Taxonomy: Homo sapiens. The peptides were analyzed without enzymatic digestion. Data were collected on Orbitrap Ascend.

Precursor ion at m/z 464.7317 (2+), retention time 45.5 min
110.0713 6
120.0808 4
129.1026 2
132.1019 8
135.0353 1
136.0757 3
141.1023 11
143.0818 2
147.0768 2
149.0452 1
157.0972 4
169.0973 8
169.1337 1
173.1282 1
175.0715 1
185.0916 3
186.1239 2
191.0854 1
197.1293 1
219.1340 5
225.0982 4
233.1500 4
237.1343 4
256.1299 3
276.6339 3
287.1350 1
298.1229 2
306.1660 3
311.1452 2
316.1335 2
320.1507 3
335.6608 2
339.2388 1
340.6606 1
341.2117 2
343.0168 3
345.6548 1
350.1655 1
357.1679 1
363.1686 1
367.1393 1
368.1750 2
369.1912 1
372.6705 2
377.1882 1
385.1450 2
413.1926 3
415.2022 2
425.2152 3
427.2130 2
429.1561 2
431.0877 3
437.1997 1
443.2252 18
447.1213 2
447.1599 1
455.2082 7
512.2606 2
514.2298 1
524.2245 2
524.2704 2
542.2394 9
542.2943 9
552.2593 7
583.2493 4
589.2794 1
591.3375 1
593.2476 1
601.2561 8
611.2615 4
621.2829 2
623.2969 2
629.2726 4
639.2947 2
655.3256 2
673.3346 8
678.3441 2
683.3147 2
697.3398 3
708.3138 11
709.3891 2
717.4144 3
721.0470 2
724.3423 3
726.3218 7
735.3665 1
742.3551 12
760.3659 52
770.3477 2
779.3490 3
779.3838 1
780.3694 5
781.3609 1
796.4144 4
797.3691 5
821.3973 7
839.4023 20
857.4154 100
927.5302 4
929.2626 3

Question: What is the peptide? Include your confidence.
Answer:
1) APSMVHSSL | 0.99

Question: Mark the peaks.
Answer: y1 (132.1019) | y2 (219.1340) | y3 (306.1660) | y4 (443.2252) | y5 (542.2943) | y6 (673.3346) | y7 (760.3659) | y8 (857.4154) | b2 (169.0973) | b3 (256.1299) | b6 (623.2969) | b8 (797.3691) | y4-H2O (425.2152) | y6-H2O (655.3256) | y7-H2O (742.3551) | y8-H2O (839.4023) | b8-H2O (779.3490) | a2 (141.1023) | int(SS-CO) (147.0768) | int(PS-CO) (157.0972) | int(SS) (175.0715) | int(PS) (185.0916) | int(HS) (225.0982) | int(VH) (237.1343) | int(PSM-H2O) (298.1229) | int(PSM) (316.1335) | int(MVH) (368.1750) | int(PSMV) (415.2022) | int(SMVH) (455.2082) | int(PSMVH) (552.2593) | int(PSMVHS) (639.2947) | imm(H) (110.0713)

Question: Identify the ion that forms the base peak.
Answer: m/z 857.4154 is identified as y8, representing the last 8 residues (PSMVHSSL), charge 1+.

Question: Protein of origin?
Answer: Nuclear factor interleukin-3-regulated protein (NFIL3, Q16649), residues 370 to 378.

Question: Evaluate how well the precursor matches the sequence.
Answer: Compared with the calculated m/z (464.7315), the error amounts to +0.5 ppm.